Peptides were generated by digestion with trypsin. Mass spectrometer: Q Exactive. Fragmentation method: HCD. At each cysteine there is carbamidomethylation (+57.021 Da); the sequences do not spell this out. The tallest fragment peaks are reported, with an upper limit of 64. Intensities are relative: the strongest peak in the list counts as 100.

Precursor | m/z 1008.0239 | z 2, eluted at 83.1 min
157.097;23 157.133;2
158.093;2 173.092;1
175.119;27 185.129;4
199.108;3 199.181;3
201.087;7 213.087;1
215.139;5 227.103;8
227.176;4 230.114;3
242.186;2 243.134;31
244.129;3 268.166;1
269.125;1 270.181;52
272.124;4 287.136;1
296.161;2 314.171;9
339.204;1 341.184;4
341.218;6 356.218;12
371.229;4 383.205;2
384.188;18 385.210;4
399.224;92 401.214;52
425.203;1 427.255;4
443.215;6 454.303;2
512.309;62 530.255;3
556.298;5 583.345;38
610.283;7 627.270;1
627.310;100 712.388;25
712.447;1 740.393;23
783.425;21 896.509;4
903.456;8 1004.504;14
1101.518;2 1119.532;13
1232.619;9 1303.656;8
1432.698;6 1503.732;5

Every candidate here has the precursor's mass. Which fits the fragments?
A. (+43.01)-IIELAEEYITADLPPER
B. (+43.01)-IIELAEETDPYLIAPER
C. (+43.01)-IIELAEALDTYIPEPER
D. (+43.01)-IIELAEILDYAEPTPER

C, (+43.01)-IIELAEALDTYIPEPER. How many b and y ions match? 12 for A, 11 for B, 20 for C and 11 for D.

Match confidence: 90%
Peak annotations: {"b1": 157.097, "internal LA-CO": 157.133, "y1-NH3": 158.093, "internal AE-CO": 173.092, "y1": 175.119, "internal LA": 185.129, "internal PE-CO": 199.108, "internal AE": 201.087, "internal IE-CO": 215.139, "internal PE": 227.103, "a2": 242.186, "internal IE": 243.134, "b2": 270.181, "internal AEA": 272.124, "y2-NH3": 287.136, "internal ELA-H2O": 296.161, "internal ELA": 314.171, "internal IEL": 356.218, "a3": 371.229, "y3-H2O": 383.205, "y3-NH3": 384.188, "internal LAEA": 385.210, "b3": 399.224, "y3": 401.214, "internal IELA": 427.255, "internal ELAE": 443.215, "b4": 512.309, "y4": 530.255, "b5": 583.345, "y5-NH3": 610.283, "y5": 627.310, "b6": 712.388, "y6": 740.393, "b7": 783.425, "b8": 896.509, "y7": 903.456, "y8": 1004.504, "y9-H2O": 1101.518, "y9": 1119.532, "y10": 1232.619, "y11": 1303.656, "y12": 1432.698, "y13": 1503.732}